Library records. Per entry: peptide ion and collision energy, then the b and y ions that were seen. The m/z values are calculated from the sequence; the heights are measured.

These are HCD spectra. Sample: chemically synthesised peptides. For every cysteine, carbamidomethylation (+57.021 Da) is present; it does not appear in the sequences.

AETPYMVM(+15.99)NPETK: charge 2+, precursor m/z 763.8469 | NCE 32
147.113	12	y1
201.087	87	b2
248.160	30	y2
302.135	20	b3
377.203	2	y3
399.187	1	b4
417.705	2	y7^2+
474.256	45	y4
483.225	3	y8^2+
562.251	2	b5
564.757	8	y9^2+
588.299	25	y5
613.283	100	y10^2+
663.807	25	y11^2+
693.291	2	b6
735.334	40	y6
792.360	1	b7
834.403	48	y7
939.395	1	b8
965.443	67	y8
1128.506	34	y9
1225.559	43	y10
1326.607	5	y11

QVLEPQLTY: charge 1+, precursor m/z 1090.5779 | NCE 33
182.081	2	y1
228.134	26	b2
283.129	7	y2
341.218	20	b3
396.213	6	y3
470.261	20	b4
524.271	5	y4
567.314	3	b5
621.324	100	y5
695.372	5	b6
750.367	3	y6
808.456	4	b7
909.504	2	b8

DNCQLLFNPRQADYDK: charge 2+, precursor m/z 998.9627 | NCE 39
147.113	41	y1
230.077	99	b2
262.140	45	y2
390.108	100	b3
425.203	33	y3
518.166	35	b4
540.230	13	y4
611.267	11	y5
627.299	2	y10^2+
631.250	33	b5
739.326	8	y6
744.334	4	b6
895.427	4	y7
992.480	54	y8
1106.522	30	y9
1253.591	31	y10
1366.675	22	y11
1479.759	5	y12

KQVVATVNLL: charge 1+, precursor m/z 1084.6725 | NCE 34
257.161	31	b2
356.229	93	b3
359.229	6	y3
455.298	100	b4
526.335	94	b5
627.382	95	b6
630.382	3	y6
726.451	85	b7
729.451	5	y7
840.494	48	b8
953.578	49	b9